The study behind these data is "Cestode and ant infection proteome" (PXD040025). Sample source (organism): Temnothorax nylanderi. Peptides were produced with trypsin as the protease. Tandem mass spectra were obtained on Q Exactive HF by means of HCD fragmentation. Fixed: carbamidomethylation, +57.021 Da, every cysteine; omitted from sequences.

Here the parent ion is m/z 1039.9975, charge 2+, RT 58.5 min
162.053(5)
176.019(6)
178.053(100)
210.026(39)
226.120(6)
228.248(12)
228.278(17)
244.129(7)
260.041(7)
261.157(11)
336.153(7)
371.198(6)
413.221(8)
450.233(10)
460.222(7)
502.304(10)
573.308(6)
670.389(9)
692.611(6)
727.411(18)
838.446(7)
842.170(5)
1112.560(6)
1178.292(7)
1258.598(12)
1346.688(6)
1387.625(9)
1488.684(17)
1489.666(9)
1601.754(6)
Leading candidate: AATYALTEENCQGPALQNK - confident
Modified residues: only the fixed ones; Formula: C87H139N25O32S; Calculated mass: 2077.9739 Da; Intensity explained: 35%; Bond coverage: 9 of 18; Protein: Vitellogenin-1-like (LOC112468589, A0A6J1RF71); Location: 1608-1626; Observed mass: 2077.980 Da; Residues the ladder does not order: A1-T3, Y4-A5, E9-Q12, P14-A15, L16-Q17, N18-K19
Peak assignments:
261.157	y2 +NK
502.304	y4 +LQ
670.389	y6 +PA
727.411	y7 +G
1258.598	y11
1387.625	y12 +E
1488.684	y13 +T
1601.754	y14 +L
244.129	b3 +AAT
838.446	y8-NH3
226.120	b3-H2O
460.222	b5-H2O
573.308	b6-H2O
336.153	ATY internal